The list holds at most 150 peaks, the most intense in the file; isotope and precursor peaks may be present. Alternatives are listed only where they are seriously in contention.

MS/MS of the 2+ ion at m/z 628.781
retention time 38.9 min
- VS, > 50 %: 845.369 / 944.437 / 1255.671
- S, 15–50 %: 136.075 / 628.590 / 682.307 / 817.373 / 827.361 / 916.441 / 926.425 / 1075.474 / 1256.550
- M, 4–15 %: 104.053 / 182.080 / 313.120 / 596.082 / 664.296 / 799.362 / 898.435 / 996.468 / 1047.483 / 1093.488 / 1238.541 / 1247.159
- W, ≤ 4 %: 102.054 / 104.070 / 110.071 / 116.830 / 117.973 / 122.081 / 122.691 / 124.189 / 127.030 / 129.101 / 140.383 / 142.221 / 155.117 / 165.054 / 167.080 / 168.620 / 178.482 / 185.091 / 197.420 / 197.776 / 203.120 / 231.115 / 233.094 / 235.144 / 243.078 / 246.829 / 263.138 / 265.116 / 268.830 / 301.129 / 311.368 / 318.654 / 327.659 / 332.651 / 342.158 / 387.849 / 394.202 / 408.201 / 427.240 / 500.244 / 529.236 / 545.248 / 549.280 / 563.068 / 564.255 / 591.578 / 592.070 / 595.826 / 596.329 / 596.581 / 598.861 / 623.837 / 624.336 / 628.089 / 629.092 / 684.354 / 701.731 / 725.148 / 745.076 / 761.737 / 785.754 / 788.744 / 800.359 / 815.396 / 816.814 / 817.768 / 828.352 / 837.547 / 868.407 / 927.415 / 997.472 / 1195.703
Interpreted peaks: 182.080 y1 +Y, 313.120 y2 +M, 868.407 y6, 996.468 y7 +Q, 564.255 y8^2 +M, 545.248 b4, 682.307 b5 +H, 845.369 b6 +Y, 944.437 b7 +V, 1075.474 b8 +M, 243.078 b2-18, 664.296 b5-18, 332.651 b5-18^2, 827.361 b6-18, 926.425 b7-18, 927.415 b7-17, 529.236 b8-18^2, 102.054 a1, 233.094 a2, 817.373 a6, 916.441 a7, 1047.483 a8, 1256.550 p, 203.120 int VM-28, 231.115 int VM, 235.144 int YV-28, 263.138 int YV, 301.129 int HY, 104.053 immonium M, 110.071 immonium H, 136.075 immonium Y, 997.472 y7 13C
Best hit: EMQRHYVMY
Confidence: very strong
Modifications: none
Elemental formula: C55H81N15O15S2
Theoretical neutral mass: 1255.5478 Da
Observed mass: 1255.547 Da
Residues whose order the peaks leave open: none

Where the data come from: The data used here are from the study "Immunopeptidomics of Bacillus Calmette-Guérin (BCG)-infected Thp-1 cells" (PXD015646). The sample: organism: Homo sapiens infected with Mycobacterium bovis BCG; strain: THP-1; material: macrophage-like cells (PMA-differentiated); treatment: infection with BCG-GFP; extract: HLA class I-bound peptides (W6/32 immunoprecipitation); fraction: pooled odd HPLC fractions. No enzymatic digestion preceded the measurement of these peptides. The instrument was Orbitrap Fusion Lumos.